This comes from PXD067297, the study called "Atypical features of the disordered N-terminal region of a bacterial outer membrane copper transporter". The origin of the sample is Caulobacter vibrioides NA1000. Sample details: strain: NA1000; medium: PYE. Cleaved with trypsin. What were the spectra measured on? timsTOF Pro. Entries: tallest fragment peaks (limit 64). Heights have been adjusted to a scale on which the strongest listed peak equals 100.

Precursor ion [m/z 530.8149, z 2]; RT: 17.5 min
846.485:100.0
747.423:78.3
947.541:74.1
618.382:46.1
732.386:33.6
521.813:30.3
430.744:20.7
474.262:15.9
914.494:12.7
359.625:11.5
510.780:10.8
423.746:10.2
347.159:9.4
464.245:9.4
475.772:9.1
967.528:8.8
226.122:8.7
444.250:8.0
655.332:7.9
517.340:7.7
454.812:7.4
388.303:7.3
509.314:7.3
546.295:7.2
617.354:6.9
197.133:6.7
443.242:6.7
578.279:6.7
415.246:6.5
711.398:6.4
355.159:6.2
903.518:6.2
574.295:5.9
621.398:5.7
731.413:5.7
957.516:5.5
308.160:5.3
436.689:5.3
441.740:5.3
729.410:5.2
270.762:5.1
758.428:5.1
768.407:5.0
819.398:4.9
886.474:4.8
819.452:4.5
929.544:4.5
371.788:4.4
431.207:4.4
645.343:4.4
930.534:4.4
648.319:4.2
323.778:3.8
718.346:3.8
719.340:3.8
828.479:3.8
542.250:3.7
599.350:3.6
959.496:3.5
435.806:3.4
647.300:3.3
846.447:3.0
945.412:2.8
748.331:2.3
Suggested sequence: ITVETELKK
P(correct): 0.99
Could also be: none close
Mods: none; Molecular formula: C47H85N11O16; Theoretical neutral mass: 1059.6176 Da; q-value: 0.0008; Taxon: Caulobacter vibrioides; Order taken from the database: E6-K9
Ions assigned: y7++ 423.746, b4 443.242, y4 517.340, p-H2O++ 521.813, y5 618.382, b6-H2O 655.332, y6-H2O 729.410, y6 747.423, b7-H2O 768.407, y7-H2O 828.479, y7 846.485, y8-H2O 929.544, y8 947.541